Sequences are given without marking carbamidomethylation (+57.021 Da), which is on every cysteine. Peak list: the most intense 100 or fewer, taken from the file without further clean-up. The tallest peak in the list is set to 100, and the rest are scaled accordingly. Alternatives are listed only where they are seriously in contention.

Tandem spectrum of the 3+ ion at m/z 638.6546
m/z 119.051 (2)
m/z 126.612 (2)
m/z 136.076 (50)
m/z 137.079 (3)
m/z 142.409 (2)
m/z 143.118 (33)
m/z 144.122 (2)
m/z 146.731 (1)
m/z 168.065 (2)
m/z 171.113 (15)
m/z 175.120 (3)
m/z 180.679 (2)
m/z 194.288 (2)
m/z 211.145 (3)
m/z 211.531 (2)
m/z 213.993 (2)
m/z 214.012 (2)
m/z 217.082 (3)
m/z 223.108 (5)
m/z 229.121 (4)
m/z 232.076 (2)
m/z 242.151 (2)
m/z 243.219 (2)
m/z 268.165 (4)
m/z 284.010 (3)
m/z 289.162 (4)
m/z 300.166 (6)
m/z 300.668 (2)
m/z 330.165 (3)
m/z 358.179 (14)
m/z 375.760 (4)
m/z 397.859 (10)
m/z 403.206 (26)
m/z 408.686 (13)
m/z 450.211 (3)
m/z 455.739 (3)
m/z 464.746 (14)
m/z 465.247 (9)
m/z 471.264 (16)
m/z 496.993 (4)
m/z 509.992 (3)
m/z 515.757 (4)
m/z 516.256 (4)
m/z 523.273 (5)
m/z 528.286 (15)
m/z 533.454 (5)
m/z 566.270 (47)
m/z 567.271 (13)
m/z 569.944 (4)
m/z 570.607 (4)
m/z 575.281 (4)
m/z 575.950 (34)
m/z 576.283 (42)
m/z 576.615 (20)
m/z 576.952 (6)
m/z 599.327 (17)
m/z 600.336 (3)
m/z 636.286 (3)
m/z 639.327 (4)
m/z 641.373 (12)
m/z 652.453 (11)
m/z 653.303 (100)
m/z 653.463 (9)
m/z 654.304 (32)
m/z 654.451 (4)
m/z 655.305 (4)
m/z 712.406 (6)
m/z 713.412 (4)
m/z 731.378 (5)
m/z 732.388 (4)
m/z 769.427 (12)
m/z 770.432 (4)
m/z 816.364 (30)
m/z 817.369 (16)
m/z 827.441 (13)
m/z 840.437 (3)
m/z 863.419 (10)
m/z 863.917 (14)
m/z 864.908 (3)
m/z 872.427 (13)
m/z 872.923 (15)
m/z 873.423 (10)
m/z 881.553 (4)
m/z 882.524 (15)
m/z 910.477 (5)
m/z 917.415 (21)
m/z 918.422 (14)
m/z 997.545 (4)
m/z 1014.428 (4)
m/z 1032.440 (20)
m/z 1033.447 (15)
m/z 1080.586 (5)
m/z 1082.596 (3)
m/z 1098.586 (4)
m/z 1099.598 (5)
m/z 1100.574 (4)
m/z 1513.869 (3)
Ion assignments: immonium Y 136.076; immonium Y+i 137.079; a2 143.118; a2+i 144.122; b2 171.113; y1 175.120; int(LP) 211.145; int(DT) 217.082; int(ID) 229.121; int(IQ) 242.151; b3 268.165; y2 289.162; int(IDT) 330.165; int(PLM[Oxidation]) 358.179; y3 403.206; y6²⁺ 408.686; y7-H2O²⁺ 450.211; int(LPLM[Oxidation]) 471.264; b5 528.286; y4 566.270; y4+i 567.271; int(PLM[Oxidation]IQ) 599.327; int(PLM[Oxidation]IQ)+i 600.336; b6 641.373; y5 653.303; y5+i 654.304; y5+2i 655.305; int(PLM[Oxidation]IQI) 712.406; int(PLM[Oxidation]IQI)+i 713.412; b7 769.427; b7+i 770.432; y6 816.364; y6+i 817.369; y14-H2O²⁺ 863.419; y14-NH3²⁺ 863.917; y14²⁺ 872.427; y14²⁺+i 872.923; y14²⁺+2i 873.423; b8 882.524; y7 917.415; y7+i 918.422; b9 997.545; y8-H2O 1014.428; y8 1032.440; y8+i 1033.447; b10-H2O 1080.586; b10 1098.586; b10+i 1099.598
Candidates, best first:
* GLPLM[Oxidation]IQIDTYSYNNR | 0.99
Molecular formula: C84H132N22O27S
Calculated mass: 1912.9353 Da
Share of listed intensity explained: 70%
Cleavages seen: 13 of 15
Neutral mass: 1912.942 Da

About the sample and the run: The origin of the sample is Homo sapiens. Digestion enzyme: trypsin. The method of fragmentation was HCD.